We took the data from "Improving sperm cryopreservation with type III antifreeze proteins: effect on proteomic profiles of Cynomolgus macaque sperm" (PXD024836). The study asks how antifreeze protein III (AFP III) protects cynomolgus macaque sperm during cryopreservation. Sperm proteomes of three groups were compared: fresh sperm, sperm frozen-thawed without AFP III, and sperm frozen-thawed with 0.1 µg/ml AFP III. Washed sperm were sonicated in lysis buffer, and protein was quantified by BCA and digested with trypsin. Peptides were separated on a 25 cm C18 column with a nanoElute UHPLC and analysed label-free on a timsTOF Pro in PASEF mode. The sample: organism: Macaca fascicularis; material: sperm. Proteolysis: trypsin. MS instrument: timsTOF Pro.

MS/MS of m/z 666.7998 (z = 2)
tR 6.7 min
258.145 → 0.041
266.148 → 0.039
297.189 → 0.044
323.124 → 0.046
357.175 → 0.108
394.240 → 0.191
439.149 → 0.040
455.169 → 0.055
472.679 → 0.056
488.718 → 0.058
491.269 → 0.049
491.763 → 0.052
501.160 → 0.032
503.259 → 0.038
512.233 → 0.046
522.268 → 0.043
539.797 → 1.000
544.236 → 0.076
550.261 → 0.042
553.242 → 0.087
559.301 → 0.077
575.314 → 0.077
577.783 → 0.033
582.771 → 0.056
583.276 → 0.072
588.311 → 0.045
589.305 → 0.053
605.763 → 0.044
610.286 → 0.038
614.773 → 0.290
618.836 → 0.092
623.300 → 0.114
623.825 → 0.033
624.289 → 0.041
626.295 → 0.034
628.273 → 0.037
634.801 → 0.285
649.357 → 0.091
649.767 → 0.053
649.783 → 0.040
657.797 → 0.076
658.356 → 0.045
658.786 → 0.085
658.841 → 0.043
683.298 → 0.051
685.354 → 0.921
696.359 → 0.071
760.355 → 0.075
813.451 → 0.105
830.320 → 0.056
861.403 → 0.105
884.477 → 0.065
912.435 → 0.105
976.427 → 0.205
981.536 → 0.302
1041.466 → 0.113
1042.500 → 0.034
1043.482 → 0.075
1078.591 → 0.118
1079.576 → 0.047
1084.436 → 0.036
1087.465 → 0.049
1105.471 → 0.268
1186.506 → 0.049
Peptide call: NLEDTHM(+15.99)SLEK
ID confidence: 0.99
Other contenders: n/a
Modifications: oxidation on M7 | Molecular formula: C54H89N15O22S | Precursor mass error: -13.3 ppm | Intensity explained: 30% | Bonds covered: 7 of 10 | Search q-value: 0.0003 | Residues whose order the peaks leave open: N1-L2, M7-S8, L9-E10
What each peak is:
623.300  y5
760.355  y6
861.403  y7
976.427  y8
488.718  y8 2+
1105.471  y9
553.242  y9 2+
357.175  b3
472.679  b8 2+
1186.506  b10
258.145  y2-H2O
559.301  y5-CH4SO
696.359  y6-CH4SO
912.435  y8-CH4SO
1041.466  y9-CH4SO
1087.465  y9-H2O
544.236  y9-H2O 2+
455.169  b4-NH3
634.801  prec-CH4SO 2+
657.797  prec-H2O 2+